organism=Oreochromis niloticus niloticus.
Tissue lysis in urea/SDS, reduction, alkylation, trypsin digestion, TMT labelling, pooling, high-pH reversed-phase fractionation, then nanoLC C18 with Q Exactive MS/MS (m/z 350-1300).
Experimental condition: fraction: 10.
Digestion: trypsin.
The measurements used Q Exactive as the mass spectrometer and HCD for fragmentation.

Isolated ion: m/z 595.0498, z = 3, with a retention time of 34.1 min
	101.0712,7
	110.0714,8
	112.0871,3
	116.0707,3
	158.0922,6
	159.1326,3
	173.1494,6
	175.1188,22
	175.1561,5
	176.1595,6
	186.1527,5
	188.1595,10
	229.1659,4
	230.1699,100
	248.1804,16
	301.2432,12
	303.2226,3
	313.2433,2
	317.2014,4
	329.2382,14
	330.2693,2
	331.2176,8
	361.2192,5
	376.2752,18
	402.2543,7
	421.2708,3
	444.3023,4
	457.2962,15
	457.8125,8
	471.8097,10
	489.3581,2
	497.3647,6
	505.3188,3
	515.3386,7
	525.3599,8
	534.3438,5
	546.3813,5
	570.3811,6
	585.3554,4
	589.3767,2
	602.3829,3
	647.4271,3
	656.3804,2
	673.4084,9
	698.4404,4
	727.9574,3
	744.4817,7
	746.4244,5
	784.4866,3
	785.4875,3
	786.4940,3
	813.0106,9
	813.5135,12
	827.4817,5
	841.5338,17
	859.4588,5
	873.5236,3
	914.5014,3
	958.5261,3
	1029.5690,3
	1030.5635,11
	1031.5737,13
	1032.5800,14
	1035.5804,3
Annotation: 376.2752: y1 +K[TMT6plex]; 489.3581: y2 +I; 546.3813: y3 +G; 647.4271: y4 +T; 744.4817: y5 +P; 841.5338: y6 +P; 421.2708: y6^2+; 727.9574: y9^2+ +QQK[TMT6plex]; 329.2382: b1 +[TMT6plex]-V; 457.2962: b2 +Q; 585.3554: b3 +Q; 471.8097: b4^2+ +K[TMT6plex]; 301.2432: a1; 589.3767: prec-NH3^3+; 101.0712: Imm-Q; 230.1699: cleaved tag
Likeliest peptide: [TMT6plex]-VQQK[TMT6plex]PPTGIK[TMT6plex]
Match confidence: 0.99
Precursor error: -3.4 ppm; Intensity explained: 43%; Bond coverage: 9 of 9; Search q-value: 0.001; Species: Oreochromis niloticus; Precursor neutral mass: 1782.128 Da; Residues the ladder does not order: none